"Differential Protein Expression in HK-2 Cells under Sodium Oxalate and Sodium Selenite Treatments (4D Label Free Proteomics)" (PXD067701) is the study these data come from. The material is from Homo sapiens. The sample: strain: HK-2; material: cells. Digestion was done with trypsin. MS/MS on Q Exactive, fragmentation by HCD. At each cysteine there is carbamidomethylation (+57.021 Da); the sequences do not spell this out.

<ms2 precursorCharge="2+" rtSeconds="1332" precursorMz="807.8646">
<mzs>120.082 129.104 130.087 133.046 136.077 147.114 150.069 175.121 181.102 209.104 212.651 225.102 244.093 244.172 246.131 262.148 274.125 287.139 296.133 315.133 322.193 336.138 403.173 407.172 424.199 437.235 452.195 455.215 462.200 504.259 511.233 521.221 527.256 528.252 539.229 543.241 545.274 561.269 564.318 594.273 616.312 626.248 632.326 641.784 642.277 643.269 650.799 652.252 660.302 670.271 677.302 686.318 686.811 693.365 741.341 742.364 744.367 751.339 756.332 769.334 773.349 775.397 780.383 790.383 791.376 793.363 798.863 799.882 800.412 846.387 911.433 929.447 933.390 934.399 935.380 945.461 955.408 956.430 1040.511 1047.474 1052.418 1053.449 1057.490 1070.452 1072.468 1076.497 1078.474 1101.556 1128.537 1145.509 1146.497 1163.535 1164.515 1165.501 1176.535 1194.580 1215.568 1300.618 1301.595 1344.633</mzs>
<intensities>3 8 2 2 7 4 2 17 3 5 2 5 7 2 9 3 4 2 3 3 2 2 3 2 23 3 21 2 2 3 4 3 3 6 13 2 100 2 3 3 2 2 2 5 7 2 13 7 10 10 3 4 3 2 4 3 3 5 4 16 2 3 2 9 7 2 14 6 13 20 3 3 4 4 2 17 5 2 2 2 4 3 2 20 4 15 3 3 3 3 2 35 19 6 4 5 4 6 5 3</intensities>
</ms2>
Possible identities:
#1 GGEAHSMVWDPSGER 0.99
Theoretical neutral mass: 1613.6893 Da | Bonds covered: 9 of 14 | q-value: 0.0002 | Residues whose order the peaks leave open: G1-E3, P11-E14
What each peak is: 175.121 y1 | 209.104 internal AH | 225.102 internal HS | 244.093 b3 | 287.139 y2-NH3 | 315.133 b4 | 424.199 a5 | 452.195 b5 | 455.215 internal HSMV | 511.233 a6 | 521.221 b6-H2O | 527.256 y5-H2O | 528.252 y5-NH3 | 539.229 b6 | 545.274 y5 | 641.784 y11-H2O++ | 642.277 y11-NH3++ | 643.269 y6-NH3 | 650.799 y11++ | 652.252 b7-H2O | 660.302 y6 | 670.271 b7 | 677.302 y12-H2O++ | 686.318 y12++ | 741.341 a8 | 751.339 b8-H2O | 769.334 b8 | 798.863 prec-H2O++ | 846.387 y7 | 945.461 y8 | 955.408 b9 | 1070.452 b10 | 1076.497 y9 | 1145.509 y10-H2O | 1146.497 y10-NH3 | 1163.535 y10